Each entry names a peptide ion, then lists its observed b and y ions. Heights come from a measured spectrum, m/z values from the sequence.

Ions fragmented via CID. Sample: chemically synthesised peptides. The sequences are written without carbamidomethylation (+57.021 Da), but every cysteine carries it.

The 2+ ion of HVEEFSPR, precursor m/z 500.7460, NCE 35
mass=237.135;height=32 b(2) | mass=272.172;height=2 y(2) | mass=359.204;height=3 y(3) | mass=366.177;height=2 b(3) | mass=495.220;height=3 b(4) | mass=506.272;height=7 y(4) | mass=635.315;height=13 y(5) | mass=642.288;height=2 b(5)
mass=729.320;height=3 b(6) | mass=764.357;height=100 y(6) | mass=863.426;height=25 y(7)

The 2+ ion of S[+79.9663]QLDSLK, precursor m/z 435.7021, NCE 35
mass=147.113;height=12 y(1) | mass=260.197;height=10 y(2) | mass=288.174;height=4 y(5) 2+ | mass=296.064;height=20 b(2) | mass=347.229;height=26 y(3) | mass=409.148;height=24 b(3) | mass=462.256;height=55 y(4) | mass=524.175;height=14 b(4)
mass=575.340;height=100 y(5) | mass=611.207;height=31 b(5) | mass=703.398;height=2 y(6) | mass=724.291;height=12 b(6)

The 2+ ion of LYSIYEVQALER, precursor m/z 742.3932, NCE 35
mass=277.155;height=13 b(2) | mass=304.162;height=15 y(2) | mass=364.187;height=11 b(3) | mass=417.246;height=15 y(3) | mass=477.271;height=6 b(4) | mass=488.283;height=38 y(4) | mass=504.261;height=4 y(8) 2+ | mass=604.320;height=3 y(10) 2+
mass=616.341;height=47 y(5) | mass=640.334;height=5 b(5) | mass=685.851;height=4 y(11) 2+ | mass=715.410;height=40 y(6) | mass=769.377;height=6 b(6) | mass=844.452;height=55 y(7) | mass=868.445;height=12 b(7) | mass=996.504;height=12 b(8)
mass=1007.516;height=100 y(8) | mass=1067.541;height=8 b(9) | mass=1120.600;height=14 y(9) | mass=1180.625;height=10 b(10) | mass=1207.632;height=44 y(10) | mass=1309.667;height=5 b(11)

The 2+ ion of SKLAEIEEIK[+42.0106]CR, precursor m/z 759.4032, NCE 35
mass=216.134;height=2 b(2) | mass=329.218;height=10 b(3) | mass=335.150;height=12 y(2) | mass=400.255;height=11 b(4) | mass=505.255;height=48 y(3) | mass=529.298;height=19 b(5) | mass=595.298;height=2 y(9) 2+ | mass=618.339;height=33 y(4)
mass=642.382;height=35 b(6) | mass=651.840;height=2 y(10) 2+ | mass=715.887;height=7 y(11) 2+ | mass=747.382;height=41 y(5) | mass=771.425;height=9 b(7) | mass=876.424;height=100 y(6) | mass=900.467;height=16 b(8) | mass=989.508;height=81 y(7)
mass=1013.551;height=31 b(9) | mass=1118.551;height=50 y(8) | mass=1183.657;height=15 b(10) | mass=1189.588;height=65 y(9) | mass=1302.672;height=50 y(10) | mass=1343.688;height=7 b(11)

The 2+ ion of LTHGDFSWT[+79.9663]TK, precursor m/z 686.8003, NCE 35
mass=215.139;height=1 b(2) | mass=248.160;height=6 y(2) | mass=262.627;height=1 b(5) 2+ | mass=351.647;height=11 y(5) 2+ | mass=352.198;height=22 b(3) | mass=379.677;height=4 b(7) 2+ | mass=409.219;height=4 b(4) | mass=425.181;height=1 y(6) 2+
mass=429.174;height=8 y(3) | mass=472.717;height=7 b(8) 2+ | mass=482.694;height=4 y(7) 2+ | mass=511.205;height=10 y(8) 2+ | mass=524.246;height=15 b(5) | mass=563.224;height=7 b(9) 2+ | mass=579.734;height=100 y(9) 2+ | mass=613.748;height=6 b(10) 2+
mass=615.254;height=12 y(4) | mass=630.258;height=17 y(10) 2+ | mass=671.315;height=11 b(6) | mass=702.286;height=6 y(5) | mass=758.347;height=5 b(7) | mass=849.354;height=9 y(6) | mass=944.426;height=7 b(8) | mass=964.381;height=3 y(7)
mass=1021.403;height=19 y(8) | mass=1125.440;height=2 b(9) | mass=1158.462;height=3 y(9) | mass=1226.488;height=3 b(10)

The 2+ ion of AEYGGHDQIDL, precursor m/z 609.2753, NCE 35
mass=201.087;height=10 b(2) | mass=247.129;height=23 y(2) | mass=360.213;height=5 y(3) | mass=364.150;height=3 b(3) | mass=421.172;height=1 b(4) | mass=429.672;height=2 b(8) 2+ | mass=478.193;height=5 b(5) | mass=486.215;height=8 b(9) 2+
mass=488.271;height=2 y(4) | mass=509.235;height=20 y(9) 2+ | mass=543.728;height=100 b(10) 2+ | mass=573.757;height=4 y(10) 2+ | mass=730.279;height=2 b(7) | mass=797.379;height=3 y(7) | mass=854.400;height=8 y(8) | mass=858.338;height=12 b(8)
mass=971.422;height=60 b(9) | mass=1017.464;height=11 y(9) | mass=1086.449;height=10 b(10)

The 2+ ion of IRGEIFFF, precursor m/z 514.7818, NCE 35
mass=166.086;height=22 y(1) | mass=270.192;height=1 b(2) | mass=313.155;height=43 y(2) | mass=358.708;height=2 b(6) 2+ | mass=432.242;height=66 b(7) 2+ | mass=456.257;height=5 b(4) | mass=458.240;height=2 y(7) 2+ | mass=460.223;height=13 y(3)
mass=569.341;height=22 b(5) | mass=573.307;height=2 y(4) | mass=716.409;height=67 b(6) | mass=759.371;height=2 y(6) | mass=863.477;height=100 b(7)